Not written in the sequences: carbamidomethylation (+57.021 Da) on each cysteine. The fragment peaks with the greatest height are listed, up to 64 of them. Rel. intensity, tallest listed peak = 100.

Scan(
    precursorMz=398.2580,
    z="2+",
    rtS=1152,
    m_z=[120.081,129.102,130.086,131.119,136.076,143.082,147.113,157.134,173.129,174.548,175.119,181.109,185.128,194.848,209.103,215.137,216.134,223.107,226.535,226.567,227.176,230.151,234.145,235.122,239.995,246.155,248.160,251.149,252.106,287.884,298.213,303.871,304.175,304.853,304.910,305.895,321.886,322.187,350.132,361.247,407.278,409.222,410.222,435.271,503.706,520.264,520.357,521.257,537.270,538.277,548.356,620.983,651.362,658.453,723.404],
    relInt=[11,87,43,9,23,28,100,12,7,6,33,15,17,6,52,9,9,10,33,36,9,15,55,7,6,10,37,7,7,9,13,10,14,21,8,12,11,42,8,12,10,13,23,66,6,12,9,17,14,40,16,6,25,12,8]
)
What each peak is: 147.113 is y1 | 248.160 is y2 | 361.247 is y3 | 658.453 is y6 | 209.103 is b2 | 322.187 is b3 | 435.271 is b4 | 548.356 is b5 | 129.102 is y1-H2O | 130.086 is y1-NH3 | 230.151 is y2-H2O | 304.175 is b3-H2O | 181.109 is a2 | 407.278 is a4 | 520.357 is a5 | 298.213 is internal-ALL
Possible peptides:
* HALLITK (confidence 0.99)
Modified residues: none
Precursor mass error: +0.0 ppm
Share of listed intensity explained: 48%
Measured neutral mass: 794.501 Da
Stretches of unproven order: none

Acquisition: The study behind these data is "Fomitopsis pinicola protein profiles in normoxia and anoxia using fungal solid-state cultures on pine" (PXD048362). Species sampled: Fomitopsis pinicola. Digested with trypsin. Data were collected on Orbitrap Exploris 480.